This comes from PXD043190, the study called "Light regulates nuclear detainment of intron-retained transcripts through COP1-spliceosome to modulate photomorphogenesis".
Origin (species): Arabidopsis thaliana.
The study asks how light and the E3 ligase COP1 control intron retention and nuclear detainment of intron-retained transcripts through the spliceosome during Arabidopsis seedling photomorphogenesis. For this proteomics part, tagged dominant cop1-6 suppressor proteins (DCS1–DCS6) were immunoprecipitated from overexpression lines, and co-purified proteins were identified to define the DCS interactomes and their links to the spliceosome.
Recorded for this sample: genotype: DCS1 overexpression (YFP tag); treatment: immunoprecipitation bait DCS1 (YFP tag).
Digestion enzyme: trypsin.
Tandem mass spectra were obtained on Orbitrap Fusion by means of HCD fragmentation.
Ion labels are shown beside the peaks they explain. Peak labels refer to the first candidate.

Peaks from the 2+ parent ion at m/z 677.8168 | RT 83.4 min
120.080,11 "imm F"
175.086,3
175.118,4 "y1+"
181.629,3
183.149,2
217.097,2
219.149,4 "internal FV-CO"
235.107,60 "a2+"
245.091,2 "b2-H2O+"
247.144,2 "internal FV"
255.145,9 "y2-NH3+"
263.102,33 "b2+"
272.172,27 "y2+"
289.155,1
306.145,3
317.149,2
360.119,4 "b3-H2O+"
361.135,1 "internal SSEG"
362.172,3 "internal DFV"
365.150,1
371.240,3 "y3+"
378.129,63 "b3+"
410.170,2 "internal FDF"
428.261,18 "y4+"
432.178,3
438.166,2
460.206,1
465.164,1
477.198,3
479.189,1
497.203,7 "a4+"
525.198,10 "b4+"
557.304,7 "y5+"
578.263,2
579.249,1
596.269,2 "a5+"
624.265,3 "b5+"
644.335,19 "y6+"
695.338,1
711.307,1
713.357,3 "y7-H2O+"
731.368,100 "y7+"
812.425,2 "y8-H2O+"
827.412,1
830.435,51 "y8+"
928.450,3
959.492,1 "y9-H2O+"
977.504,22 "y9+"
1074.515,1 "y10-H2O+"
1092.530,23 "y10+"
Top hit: DFDFVSSEGVPR
Estimated probability: 99%
Modified residues: none
Molecular formula: C60H87N15O21
Precursor mass error: -0.8 ppm
Intensity explained: 93%
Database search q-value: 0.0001
Observed mass: 1353.619 Da
Specificity: one end was not made by the enzyme